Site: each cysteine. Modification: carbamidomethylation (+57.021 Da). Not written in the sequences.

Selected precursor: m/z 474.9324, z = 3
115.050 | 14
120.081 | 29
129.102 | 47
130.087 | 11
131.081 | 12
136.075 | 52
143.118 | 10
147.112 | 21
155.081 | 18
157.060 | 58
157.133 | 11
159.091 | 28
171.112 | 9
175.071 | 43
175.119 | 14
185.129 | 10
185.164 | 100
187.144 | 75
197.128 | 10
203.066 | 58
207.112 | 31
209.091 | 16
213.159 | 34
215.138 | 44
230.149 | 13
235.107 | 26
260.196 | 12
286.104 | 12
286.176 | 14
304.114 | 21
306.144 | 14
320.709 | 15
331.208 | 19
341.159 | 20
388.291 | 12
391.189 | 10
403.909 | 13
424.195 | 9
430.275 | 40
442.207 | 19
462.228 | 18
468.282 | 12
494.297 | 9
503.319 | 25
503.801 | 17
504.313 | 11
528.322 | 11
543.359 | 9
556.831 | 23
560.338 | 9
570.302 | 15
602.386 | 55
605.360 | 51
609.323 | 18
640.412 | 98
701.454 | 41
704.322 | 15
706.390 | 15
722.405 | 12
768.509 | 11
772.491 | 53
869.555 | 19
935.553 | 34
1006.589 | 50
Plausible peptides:
  SDTIAYAVVDKLK, near certain
Formula: C64H107N15O21
Calculated mass: 1421.7766 Da
Precursor mass error: -0.9 ppm
Share of listed intensity explained: 38%
Cleavages seen: 11 of 12
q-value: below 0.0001
Precursor neutral mass: 1421.775 Da
Order not shown by the fragments: S1-D2
Explained peaks: y1-H2O at 129.102; y1-NH3 at 130.087; immonium Y at 136.075; y1 at 147.112; a2 at 175.071; b2 at 203.066; y2 at 260.196; b3-H2O at 286.104; int TIA at 286.176; b3 at 304.114; int AYA at 306.144; y3 at 388.291; y8++ at 468.282; y4 at 503.319; y9++ at 503.801; y10++ at 560.338; y5 at 602.386; y6 at 701.454; b7-H2O at 704.322; y7 at 772.491; y8 at 935.553; y9 at 1006.589
Probable co-eluting peptide: LVPGWTKPIVVGR, 3+, precursor 474.63. Ions: y1 at 175.119; b2 at 213.159; y3 at 331.208; y4 at 430.275; y5 at 543.359; y6 at 640.412; y7 at 768.509; y8 at 869.555

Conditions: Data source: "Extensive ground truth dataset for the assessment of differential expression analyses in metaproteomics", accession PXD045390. Proteins were proteolysed with trypsin. The fragmentation method was HCD, and the measurements were made on Orbitrap Exploris 480.